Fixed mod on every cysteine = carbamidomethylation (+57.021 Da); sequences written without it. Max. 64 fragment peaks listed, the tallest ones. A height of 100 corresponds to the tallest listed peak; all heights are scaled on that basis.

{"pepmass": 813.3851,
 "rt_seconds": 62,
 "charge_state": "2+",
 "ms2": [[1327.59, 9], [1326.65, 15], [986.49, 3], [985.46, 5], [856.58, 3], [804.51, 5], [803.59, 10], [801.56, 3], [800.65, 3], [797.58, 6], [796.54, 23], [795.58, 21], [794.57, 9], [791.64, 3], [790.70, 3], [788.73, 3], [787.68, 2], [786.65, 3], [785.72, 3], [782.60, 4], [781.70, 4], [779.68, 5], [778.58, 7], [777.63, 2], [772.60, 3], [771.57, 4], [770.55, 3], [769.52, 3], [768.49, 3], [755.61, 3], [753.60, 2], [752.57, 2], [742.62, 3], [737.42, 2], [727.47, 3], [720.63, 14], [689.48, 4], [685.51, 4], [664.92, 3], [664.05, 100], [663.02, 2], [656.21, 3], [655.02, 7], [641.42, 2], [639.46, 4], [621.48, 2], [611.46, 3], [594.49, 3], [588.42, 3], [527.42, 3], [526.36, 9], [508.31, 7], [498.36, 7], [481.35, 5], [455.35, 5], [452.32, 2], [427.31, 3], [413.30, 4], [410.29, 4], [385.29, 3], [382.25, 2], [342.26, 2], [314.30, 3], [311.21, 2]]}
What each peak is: 452.32 = y4; 727.47 = y6 +QF; 856.58 = y7 +E; 985.46 = y8 +E; 1326.65 = y11 +PTE[+14.0157]; 664.05 = y11^2+; 720.63 = y12^2+ +L; 498.36 = b5; 641.42 = b6 +E[+14.0157]; 986.49 = y8 M+1; 1327.59 = y11 M+1
Putative peptide: DALPTE[+14.0157]EEQFAAYK - high, 85% or another sequence or form - very low, 15%
Modifications: methylation on E6 | Theoretical neutral mass: 1624.7621 Da | Precursor error: -3.9 ppm | Share of listed intensity explained: 41% | Backbone bonds with an ion: 7 of 13 | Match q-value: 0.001 | Measured neutral mass: 1624.756 Da | Order taken from the database: D1-A2, P4-T5, Q9-F10, A11-K14

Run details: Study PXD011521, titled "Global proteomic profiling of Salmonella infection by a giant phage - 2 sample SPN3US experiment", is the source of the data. Enzyme: trypsin. The instrument was LTQ Orbitrap Velos. Expect fragment mass errors of up to 0.5 m/z.